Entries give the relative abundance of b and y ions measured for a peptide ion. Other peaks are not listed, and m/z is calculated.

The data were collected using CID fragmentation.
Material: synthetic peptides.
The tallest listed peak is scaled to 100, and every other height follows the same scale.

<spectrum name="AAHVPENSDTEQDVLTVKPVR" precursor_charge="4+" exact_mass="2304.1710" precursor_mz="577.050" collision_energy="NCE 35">
<mz>280.140 342.882 350.229 360.177 371.240 379.209 385.568 403.693 406.771 428.582 456.305 461.207 462.265 499.335 500.607 511.731 513.819 529.618 567.632 598.404 605.304 640.281 642.370 692.893 699.451 719.347 750.407 793.923 806.379 921.406</mz>
<h>4 4 7 14 7 14 4 21 7 4 18 46 32 4 11 29 29 14 11 4 14 4 71 100 4 14 61 29 7 7</h>
<assignment>"b3" "y9³⁺" "y6²⁺" "b7²⁺" "y3" "b4" "y10³⁺" "b8²⁺" "y7²⁺" "y11³⁺" "y8²⁺" "b9²⁺" "y12³⁺" "y4" "y13³⁺" "b10²⁺" "y9²⁺" "y14³⁺" "y15³⁺" "y5" "b6" "b12²⁺" "y11²⁺" "y12²⁺" "y6" "b7" "y13²⁺" "y14²⁺" "b8" "b9"</assignment>
</spectrum>

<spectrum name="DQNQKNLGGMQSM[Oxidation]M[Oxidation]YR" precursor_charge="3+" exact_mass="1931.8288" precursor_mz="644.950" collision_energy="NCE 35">
<mz>244.093 307.648 316.630 338.182 358.136 360.146 364.670 421.212 424.175 449.723 478.233 485.218 486.194 489.696 518.206 543.753 546.717 603.259 607.783 614.289 632.253 651.299 660.281 719.285 724.328 724.816 728.332 788.357 798.334 841.416 845.379 847.344 879.866 898.438 955.459 978.384 1035.406 1086.500 1092.427 1214.558</mz>
<h>13 1 3 15 4 10 4 6 26 8 18 19 19 17 23 46 24 27 45 62 49 12 9 100 18 27 12 22 21 31 85 72 21 37 19 5 8 18 9 3</h>
<assignment>"b2" "b5²⁺" "y4²⁺" "y2" "b3" "y5²⁺" "b6²⁺" "b7²⁺" "y6²⁺" "b8²⁺" "b9²⁺" "y3" "b4" "y7²⁺" "y8²⁺" "b10²⁺" "y9²⁺" "y10²⁺" "b11²⁺" "b5" "y4" "b12²⁺" "y11²⁺" "y5" "y12²⁺" "b13²⁺" "b6" "y13²⁺" "b14²⁺" "b7" "y14²⁺" "y6" "b15²⁺" "b8" "b9" "y7" "y8" "b10" "y9" "b11"</assignment>
</spectrum>

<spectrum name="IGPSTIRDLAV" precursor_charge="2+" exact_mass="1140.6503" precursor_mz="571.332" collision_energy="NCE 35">
<mz>171.113 189.123 268.166 302.207 417.234 420.732 456.245 477.274 486.280 512.793 514.790 686.420 725.430 787.467 840.457 874.499 953.541 971.552 1024.579 1028.573</mz>
<h>2 3 2 2 2 2 7 20 100 51 11 6 4 12 6 2 12 3 2 5</h>
<assignment>"b2" "y2" "b3" "y3" "y4" "b8²⁺" "b5" "b9²⁺" "y9²⁺" "b10²⁺" "y10²⁺" "y6" "b7" "y7" "b8" "y8" "b9" "y9" "b10" "y10"</assignment>
</spectrum>